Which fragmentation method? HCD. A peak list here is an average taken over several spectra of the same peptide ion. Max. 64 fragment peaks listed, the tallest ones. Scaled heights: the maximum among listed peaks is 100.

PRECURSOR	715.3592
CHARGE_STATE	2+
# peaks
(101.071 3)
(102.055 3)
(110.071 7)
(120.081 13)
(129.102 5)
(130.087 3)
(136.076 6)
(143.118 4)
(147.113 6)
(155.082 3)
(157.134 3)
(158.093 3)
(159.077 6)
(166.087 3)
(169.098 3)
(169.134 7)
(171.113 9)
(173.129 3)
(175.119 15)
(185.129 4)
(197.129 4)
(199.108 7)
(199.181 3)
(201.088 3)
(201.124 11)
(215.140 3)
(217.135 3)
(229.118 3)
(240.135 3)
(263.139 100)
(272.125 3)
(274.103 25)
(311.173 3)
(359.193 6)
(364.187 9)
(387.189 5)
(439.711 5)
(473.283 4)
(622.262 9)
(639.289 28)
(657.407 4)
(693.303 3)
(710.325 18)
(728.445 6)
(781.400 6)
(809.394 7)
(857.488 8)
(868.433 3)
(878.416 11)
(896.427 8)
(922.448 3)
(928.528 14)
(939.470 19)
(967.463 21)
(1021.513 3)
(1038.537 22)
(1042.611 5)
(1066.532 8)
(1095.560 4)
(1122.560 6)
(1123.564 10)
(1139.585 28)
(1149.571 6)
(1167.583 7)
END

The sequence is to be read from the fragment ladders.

The neutral mass is 1428.704 Da for the 2+ precursor at m/z 715.3592.

y series (read from the C-terminus; start 19.018, water plus a proton):
y1 166.087: +147.069 = F
y2 263.139: +97.052 = P
y3 364.187: +101.048 = T
Intact peptide (MH+) less the final y ion: 1065.52 = a gap that this step does not resolve

Stepping through the b ions from the N-terminus, beginning from a proton (1.007):
b 639.289: +638.282 = a gap that this step does not resolve
b 710.325: +71.036 = A
b 809.394: +99.069 = V
b 896.427: +87.033 = S
b 967.463: +71.036 = A
b 1066.532: +99.069 = V
b 1167.583: +101.051 = T
Spacing between the final b ion and MH+ minus water: 244.12 = possibly F + P, or L/I + M

Reading, N- to C-terminus: <638.282>AVSAVTPF (unresolved stretches are given as masses).

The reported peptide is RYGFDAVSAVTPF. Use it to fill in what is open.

The gap of 638.282 is RYGFD, calculated 638.281.
The peptide's calculated mass is 1428.704 Da.

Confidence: very strong
Ions assigned: [(120.081, "immonium F"), (136.076, "immonium Y"), (143.118, "internal AV-CO"), (159.077, "internal SA"), (166.087, "y1"), (171.113, "internal AV"), (173.129, "internal VT-CO"), (199.108, "internal TP"), (201.124, "internal VT"), (263.139, "y2"), (359.193, "internal SAVT"), (364.187, "y3"), (439.711, "b8-H2O++"), (622.262, "b5-NH3"), (639.289, "b5"), (693.303, "b6-NH3"), (710.325, "b6"), (781.400, "a7"), (809.394, "b7"), (868.433, "a8"), (878.416, "b8-H2O"), (896.427, "b8"), (939.470, "a9"), (967.463, "b9"), (1038.537, "a10"), (1066.532, "b10"), (1139.585, "a11"), (1149.571, "b11-H2O"), (1167.583, "b11")]